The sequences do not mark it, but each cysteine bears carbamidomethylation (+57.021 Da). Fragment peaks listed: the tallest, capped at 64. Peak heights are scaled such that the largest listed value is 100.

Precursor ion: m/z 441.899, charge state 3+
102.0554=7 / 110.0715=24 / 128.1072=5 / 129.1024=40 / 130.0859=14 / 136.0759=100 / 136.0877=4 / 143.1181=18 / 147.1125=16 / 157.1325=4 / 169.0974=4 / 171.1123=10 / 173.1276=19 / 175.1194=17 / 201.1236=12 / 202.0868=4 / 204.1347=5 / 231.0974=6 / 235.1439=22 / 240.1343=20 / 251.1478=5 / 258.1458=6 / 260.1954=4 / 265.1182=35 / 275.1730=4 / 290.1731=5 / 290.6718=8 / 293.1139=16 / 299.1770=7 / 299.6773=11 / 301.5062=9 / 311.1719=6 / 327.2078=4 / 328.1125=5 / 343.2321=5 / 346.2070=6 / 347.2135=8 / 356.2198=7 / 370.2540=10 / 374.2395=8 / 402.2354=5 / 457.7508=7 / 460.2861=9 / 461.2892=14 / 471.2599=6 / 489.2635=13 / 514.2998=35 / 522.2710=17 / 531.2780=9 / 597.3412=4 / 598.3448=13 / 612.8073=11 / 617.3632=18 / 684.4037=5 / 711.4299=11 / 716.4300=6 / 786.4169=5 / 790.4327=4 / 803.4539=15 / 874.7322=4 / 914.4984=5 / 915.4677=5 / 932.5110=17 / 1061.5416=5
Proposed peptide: VYEESVKDNLK
Estimated probability: 0.99
Modifications: none
Calculated mass: 1322.6718 Da
Intensity explained: 46%
Backbone bonds with an ion: 10 of 10
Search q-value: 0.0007
Taxon: Streptomyces peucetius
Precursor neutral mass: 1322.675 Da
Cleavage: one end was not made by the enzyme
Stretches of unproven order: none
Peak assignments: 147.11 (y1 +K) | 260.20 (y2 +L) | 374.24 (y3 +N) | 489.26 (y4 +D) | 617.36 (y5 +K) | 716.43 (y6 +V) | 803.45 (y7 +S) | 402.24 (y7++) | 932.51 (y8 +E) | 1061.54 (y9 +E) | 531.28 (y9++) | 612.81 (y10++ +Y) | 129.10 (y1-H2O) | 130.09 (y1-NH3) | 471.26 (y4-H2O) | 914.50 (y8-H2O) | 915.47 (y8-NH3) | 457.75 (y8-H2O++) | 522.27 (y9-H2O++) | 235.14 (a2) | 102.06 (immonium E) | 136.08 (immonium Y)

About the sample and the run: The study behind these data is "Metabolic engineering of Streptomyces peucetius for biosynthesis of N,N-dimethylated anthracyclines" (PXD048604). Sample origin: Streptomyces peucetius subsp. caesius. Proteolysis was carried out with trypsin. Which instrument and fragmentation? Q Exactive HF and HCD.